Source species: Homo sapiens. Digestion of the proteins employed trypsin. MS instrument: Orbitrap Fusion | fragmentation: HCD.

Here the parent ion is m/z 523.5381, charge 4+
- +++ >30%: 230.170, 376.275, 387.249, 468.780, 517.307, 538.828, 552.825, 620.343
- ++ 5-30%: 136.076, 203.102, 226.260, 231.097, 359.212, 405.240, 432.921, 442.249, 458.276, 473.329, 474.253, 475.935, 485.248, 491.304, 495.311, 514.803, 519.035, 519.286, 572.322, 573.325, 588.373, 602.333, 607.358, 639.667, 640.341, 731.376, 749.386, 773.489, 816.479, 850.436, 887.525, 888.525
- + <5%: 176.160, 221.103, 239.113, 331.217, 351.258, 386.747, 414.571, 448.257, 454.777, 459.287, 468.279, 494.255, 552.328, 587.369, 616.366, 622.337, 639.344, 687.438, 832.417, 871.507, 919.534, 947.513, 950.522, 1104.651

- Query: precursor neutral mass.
  In daltons, 2090.123, from (m/z − 1.00728) × 4.

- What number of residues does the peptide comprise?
  12 amino acid residues.

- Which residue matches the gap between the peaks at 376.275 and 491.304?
  The distance between the peaks is 115.029, which fits the residue mass of aspartate (D), 115.027.

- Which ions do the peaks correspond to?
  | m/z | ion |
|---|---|
| 376.275 | y1 +K[TMT6plex] |
| 491.304 | y2 +D |
| 620.343 | y3 +E |
| 749.386 | y4 +E |
| 850.436 | y5 +T |
| 494.255 | y6++ +H |
| 773.489 | b3 +[TMT6plex]-AK[TMT6plex]D |
| 387.249 | b3++ |
| 468.780 | b4++ +Y |
| 517.307 | b5++ +P |
| 1104.651 | b6 +A |
| 552.825 | b6++ |
| 414.571 | b7+++ +H |
| 448.257 | b8+++ +T |
| 602.333 | y3-H2O |
| 731.376 | y4-H2O |
| 832.417 | y5-H2O |
| 485.248 | y6-H2O++ |
| 919.534 | b4-NH3 |
| 519.035 | precursor-H2O++++ |
| 519.286 | precursor-NH3++++ |
| 203.102 | int(TE-CO) |
| 221.103 | int(HT-H2O) |
| 231.097 | int(TE) |
| 239.113 | int(HT) |
| 136.076 | imm Y |
| 230.170 | whole tag |

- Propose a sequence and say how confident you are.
    [TMT6plex]-AK[TMT6plex]DYPAHTEEDK[TMT6plex] (confidence 0.99)

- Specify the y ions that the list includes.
  y1, y2, y3, y4, y5 and y6.

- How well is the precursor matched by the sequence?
  The calculated m/z equals 523.5386; accordingly, the error equals -0.9 ppm.